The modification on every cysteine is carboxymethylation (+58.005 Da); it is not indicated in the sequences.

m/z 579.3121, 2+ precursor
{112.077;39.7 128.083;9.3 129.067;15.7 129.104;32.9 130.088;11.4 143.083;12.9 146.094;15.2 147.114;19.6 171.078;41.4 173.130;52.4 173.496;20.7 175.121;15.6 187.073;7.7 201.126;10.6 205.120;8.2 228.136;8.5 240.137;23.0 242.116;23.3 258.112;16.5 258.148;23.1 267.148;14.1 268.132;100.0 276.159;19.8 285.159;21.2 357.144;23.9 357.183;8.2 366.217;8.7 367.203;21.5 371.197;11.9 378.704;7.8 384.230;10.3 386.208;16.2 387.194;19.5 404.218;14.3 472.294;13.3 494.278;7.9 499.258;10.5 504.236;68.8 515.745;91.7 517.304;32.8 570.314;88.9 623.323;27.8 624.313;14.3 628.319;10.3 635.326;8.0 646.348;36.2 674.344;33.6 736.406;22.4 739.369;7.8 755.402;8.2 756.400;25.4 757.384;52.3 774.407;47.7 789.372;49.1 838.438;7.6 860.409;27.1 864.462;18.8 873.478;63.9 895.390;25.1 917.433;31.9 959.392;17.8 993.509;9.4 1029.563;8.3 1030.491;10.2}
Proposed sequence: QK[Formyl]VQELQEK - moderate; else [Formyl]-QKVQELQEK - very low
Observed mass: 1156.610 Da
Peak identities (first sequence):
129.10: y1-18
130.09: y1-17
147.11: y1
228.14: int(VQ)
258.11: int(QE)
258.15: y2-18
267.15: b2-18
268.13: b2-17
276.16: y2
285.16: b2
357.18: int(VQE)
366.22: b3-18
367.20: b3-17
371.20: int(QEL)
378.70: y6-18^2
384.23: b3
386.21: y3-18
387.19: y3-17
404.22: y3
494.28: b4-18
499.26: int(QELQ)
517.30: y4
570.31: p-18^2
623.32: b5-18
646.35: y5
736.41: b6-18
756.40: y6-18
757.38: y6-17
774.41: y6
864.46: b7-18
873.48: y7
993.51: b8-18
1029.56: y8

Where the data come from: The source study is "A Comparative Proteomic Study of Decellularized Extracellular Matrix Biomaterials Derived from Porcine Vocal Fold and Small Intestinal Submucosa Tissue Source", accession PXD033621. This sample is of Sus scrofa origin. Enzymatic digestion was performed using trypsin. Instrument = Orbitrap Fusion.